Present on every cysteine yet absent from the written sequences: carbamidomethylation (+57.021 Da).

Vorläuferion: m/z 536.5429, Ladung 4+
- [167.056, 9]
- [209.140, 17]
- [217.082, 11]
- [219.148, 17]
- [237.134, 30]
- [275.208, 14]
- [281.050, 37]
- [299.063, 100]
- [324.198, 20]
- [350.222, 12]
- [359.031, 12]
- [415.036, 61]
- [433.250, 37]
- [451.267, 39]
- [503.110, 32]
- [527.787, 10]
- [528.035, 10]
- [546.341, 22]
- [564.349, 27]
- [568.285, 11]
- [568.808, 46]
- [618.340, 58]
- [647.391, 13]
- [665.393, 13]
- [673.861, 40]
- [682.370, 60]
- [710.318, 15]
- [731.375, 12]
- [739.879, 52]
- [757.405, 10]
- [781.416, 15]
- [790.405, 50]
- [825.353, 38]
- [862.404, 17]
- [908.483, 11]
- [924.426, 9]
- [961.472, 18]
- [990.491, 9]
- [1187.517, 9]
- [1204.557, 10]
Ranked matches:
  HVLTLTDQVSRFNEEVKK, probability 0.75
  HVLTLTDQVTRFNDEVKK, probability 0.10
Another sequence also explains some of the peaks.
Observed mass: 2142.142 Da
Peak labels for the first candidate:
- 209.140: a2
- 217.082: int(TD)
- 237.134: b2
- 275.208: y2
- 324.198: b6-H2O(2+)
- 350.222: b3
- 433.250: b4-H2O
- 451.267: b4
- 546.341: b5-H2O
- 564.349: b5
- 568.808: y9(2+)
- 618.340: y10(2+)
- 647.391: b6-H2O
- 665.393: b6
- 673.861: y11-NH3(2+)
- 682.370: y11(2+)
- 731.375: y12-NH3(2+)
- 739.879: y12(2+)
- 790.405: y13(2+)
- 908.483: b8

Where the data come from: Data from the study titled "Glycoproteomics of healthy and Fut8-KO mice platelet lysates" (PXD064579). Species sampled: Mus musculus. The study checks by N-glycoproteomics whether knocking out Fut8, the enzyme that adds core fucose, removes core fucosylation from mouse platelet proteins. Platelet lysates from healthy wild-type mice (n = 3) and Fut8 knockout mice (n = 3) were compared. Conditions of this sample: material: platelet lysate; extract: HILIC glycopeptide enrichment of tryptic peptides. Proteins were proteolysed with trypsin. Instrument: Orbitrap Exploris 480 (fragmentation by HCD).